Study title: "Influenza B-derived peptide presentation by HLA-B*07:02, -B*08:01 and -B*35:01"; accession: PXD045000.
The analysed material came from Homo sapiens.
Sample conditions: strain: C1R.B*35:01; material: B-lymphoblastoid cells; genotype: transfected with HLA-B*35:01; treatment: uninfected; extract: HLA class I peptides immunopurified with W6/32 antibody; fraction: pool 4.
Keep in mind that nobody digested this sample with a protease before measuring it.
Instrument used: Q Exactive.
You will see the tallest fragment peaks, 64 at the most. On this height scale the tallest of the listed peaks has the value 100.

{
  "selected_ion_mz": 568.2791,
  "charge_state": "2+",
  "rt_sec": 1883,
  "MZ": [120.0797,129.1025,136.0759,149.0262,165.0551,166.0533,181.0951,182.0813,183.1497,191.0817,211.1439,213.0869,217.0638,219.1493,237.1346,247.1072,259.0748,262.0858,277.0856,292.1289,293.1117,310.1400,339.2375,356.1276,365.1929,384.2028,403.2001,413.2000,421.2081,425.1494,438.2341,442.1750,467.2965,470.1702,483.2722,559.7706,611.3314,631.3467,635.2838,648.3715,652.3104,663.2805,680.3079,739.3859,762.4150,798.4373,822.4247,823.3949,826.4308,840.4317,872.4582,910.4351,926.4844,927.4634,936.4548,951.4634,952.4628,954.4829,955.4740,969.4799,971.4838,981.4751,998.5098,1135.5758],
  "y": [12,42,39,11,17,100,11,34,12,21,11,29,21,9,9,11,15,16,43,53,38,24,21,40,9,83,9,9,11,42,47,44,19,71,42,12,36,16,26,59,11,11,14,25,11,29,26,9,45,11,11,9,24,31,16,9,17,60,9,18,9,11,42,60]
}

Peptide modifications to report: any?
Yes, report oxidation on M3.

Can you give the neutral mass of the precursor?
The expression (m/z − 1.00728) × 2 evaluates to 1134.544 Da.

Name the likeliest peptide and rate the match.
* EPM[Oxidation]NPIKQY	high

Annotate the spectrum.
136.0759 Y immonium, 182.0813 y1, 292.1289 y2-H2O, 293.1117 y2-NH3, 310.1400 y2, 339.2375 int(PIK), 356.1276 b3-H2O, 421.2081 y3-NH3, 438.2341 y3, 467.2965 int(PIKQ), 470.1702 b4-H2O, 631.3467 y5-NH3, 648.3715 y5, 680.3079 b6-H2O, 762.4150 y6, 936.4548 b8-H2O
Probable co-eluting peptide: VFHVQQTEM[Oxidation]/2 at m/z 567.77, with 166.0533 y1, 384.2028 b3, 483.2722 b4, 611.3314 b5, 739.3859 b6, 840.4317 b7, 969.4799 b8